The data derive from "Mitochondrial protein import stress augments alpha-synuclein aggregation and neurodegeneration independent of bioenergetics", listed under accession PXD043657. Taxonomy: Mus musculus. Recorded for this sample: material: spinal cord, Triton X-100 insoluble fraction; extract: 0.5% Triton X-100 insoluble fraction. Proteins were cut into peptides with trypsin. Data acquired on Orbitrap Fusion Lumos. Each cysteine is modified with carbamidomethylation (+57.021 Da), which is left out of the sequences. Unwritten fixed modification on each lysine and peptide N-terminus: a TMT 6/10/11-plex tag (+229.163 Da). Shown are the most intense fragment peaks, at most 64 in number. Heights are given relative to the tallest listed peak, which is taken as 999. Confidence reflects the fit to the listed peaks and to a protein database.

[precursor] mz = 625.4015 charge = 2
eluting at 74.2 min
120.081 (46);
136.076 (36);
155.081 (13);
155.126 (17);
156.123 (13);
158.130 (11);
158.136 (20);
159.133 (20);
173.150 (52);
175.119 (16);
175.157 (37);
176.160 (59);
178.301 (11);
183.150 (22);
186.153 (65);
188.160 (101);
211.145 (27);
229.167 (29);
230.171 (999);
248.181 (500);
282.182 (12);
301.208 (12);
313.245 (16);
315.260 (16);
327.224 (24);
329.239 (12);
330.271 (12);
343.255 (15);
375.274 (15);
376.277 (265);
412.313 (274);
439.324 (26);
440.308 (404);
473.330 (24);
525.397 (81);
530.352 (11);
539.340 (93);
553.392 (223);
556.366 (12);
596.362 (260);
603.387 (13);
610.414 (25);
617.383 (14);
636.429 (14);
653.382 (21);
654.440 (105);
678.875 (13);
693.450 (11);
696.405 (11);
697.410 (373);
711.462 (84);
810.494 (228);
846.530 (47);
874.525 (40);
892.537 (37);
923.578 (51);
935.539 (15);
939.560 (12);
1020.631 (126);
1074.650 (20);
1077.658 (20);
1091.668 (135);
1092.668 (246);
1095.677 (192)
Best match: PIITGYK
Conf.: firm
Competing matches: none
Mods: only the fixed ones; Formula: C54[13C]8H102N10[15N]2O14; Mass error: +3.0 ppm; Share of listed intensity explained: 63%; Backbone bonds with an ion: 6 of 6; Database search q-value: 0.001; Species: Mus musculus
What each peak is: 136.08 = immonium Y | 230.17 = tag ion | 327.22 = b1 | 376.28 = y1 | 412.31 = a2 | 440.31 = b2 | 525.40 = a3 | 539.34 = y2 | 553.39 = b3 | 596.36 = y3 | 636.43 = b4-H2O | 654.44 = b4 | 693.45 = b5-H2O | 697.41 = y4 | 711.46 = b5 | 810.49 = y5 | 846.53 = a6 | 874.53 = b6 | 923.58 = y6